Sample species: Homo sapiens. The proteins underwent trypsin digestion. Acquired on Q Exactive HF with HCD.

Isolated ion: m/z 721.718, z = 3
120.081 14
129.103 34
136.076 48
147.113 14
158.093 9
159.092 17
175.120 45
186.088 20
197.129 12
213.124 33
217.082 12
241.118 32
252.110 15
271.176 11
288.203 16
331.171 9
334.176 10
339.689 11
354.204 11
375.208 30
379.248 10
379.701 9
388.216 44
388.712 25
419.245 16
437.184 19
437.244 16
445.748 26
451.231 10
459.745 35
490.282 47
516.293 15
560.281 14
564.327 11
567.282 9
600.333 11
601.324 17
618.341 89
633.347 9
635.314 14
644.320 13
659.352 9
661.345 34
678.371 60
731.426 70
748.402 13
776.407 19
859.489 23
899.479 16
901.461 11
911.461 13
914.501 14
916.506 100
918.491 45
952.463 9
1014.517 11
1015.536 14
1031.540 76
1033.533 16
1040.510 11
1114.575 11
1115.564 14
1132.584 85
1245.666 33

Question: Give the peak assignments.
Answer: 175.120 is y1 +R, 288.203 is y2 +L, 419.245 is y3 +M, 490.282 is y4 +A, 618.341 is y5 +Q, 731.426 is y6 +I, 859.489 is y7 +Q, 916.506 is y8 +G, 1031.540 is y9 +D, 1132.584 is y10 +T, 1245.666 is y11 +L, 379.248 is b3 +KIH, 564.327 is b5 +NA, 678.371 is b6 +N, 339.689 is b6++, 388.216 is b7++ +P, 918.491 is b8 +E[Methyl], 459.745 is b8++, 158.093 is y1-NH3, 271.176 is y2-NH3, 899.479 is y8-NH3, 1114.575 is y10-H2O, 661.345 is b6-NH3, 379.701 is b7-NH3++, 901.461 is b8-NH3, 451.231 is b8-NH3++, 644.320 is b12-NH3++, 186.088 is NA internal, 213.124 is PE[Methyl]-CO internal, 217.082 is TD internal, 241.118 is PE[Methyl] internal, 252.110 is HN internal, 354.204 is PE[Methyl]L internal

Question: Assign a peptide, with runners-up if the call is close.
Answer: {"KIHNANPE[Methyl]LTDGQIQAMLR": "90%"}